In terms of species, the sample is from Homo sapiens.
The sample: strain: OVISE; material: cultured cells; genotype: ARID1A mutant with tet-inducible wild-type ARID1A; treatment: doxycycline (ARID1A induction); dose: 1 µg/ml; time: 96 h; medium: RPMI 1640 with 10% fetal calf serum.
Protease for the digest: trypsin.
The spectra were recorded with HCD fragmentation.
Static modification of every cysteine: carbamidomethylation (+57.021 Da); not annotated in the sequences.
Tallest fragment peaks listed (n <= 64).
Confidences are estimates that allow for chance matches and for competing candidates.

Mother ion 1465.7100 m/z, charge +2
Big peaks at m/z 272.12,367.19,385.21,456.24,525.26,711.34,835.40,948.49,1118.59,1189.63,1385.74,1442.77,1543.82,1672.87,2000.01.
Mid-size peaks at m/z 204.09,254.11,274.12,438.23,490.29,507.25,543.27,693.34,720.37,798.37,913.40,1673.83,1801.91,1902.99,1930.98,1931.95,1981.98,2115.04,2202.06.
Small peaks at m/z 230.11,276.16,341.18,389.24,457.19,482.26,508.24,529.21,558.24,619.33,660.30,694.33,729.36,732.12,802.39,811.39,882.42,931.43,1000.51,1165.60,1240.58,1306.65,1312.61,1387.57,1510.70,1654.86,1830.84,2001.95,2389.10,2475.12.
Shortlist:
- [+42.0106]-TQLASWSDPTEETGPVAGILDTETLEK - very strong, 99%
Modified residues: acetylation on the N-terminus; Formula: C127H200N30O49; Explained intensity: 83%; Bond coverage: 21 of 26; Taxon: Homo sapiens; Neutral mass: 2929.405 Da
Fragment assignments: 2000.01 y19, 1442.77 y14, 1118.59 y10, 385.21 b3, 1189.63 y11, 1385.74 y13, 272.12 b2, 948.49 y8, 1543.82 y15, 456.24 b4, 525.26 b5-H2O, 1672.87 y16, 835.40 y7, 711.34 b6-H2O, 367.19 b3-H2O, 254.11 b2-H2O, 2202.06 y21, 720.37 y6, 2115.04 y20, 543.27 b5, 490.29 y4, 438.23 b4-H2O, 1981.98 y19-H2O, 1801.91 y17, 798.37 b7-H2O, 274.12 int SW, 913.40 b8-H2O, 931.43 b8, 1654.86 y16-H2O, 729.36 b6, 389.24 y3, 619.33 y5, 276.16 y2, 558.24 int PTEET, 1000.51 y19^2+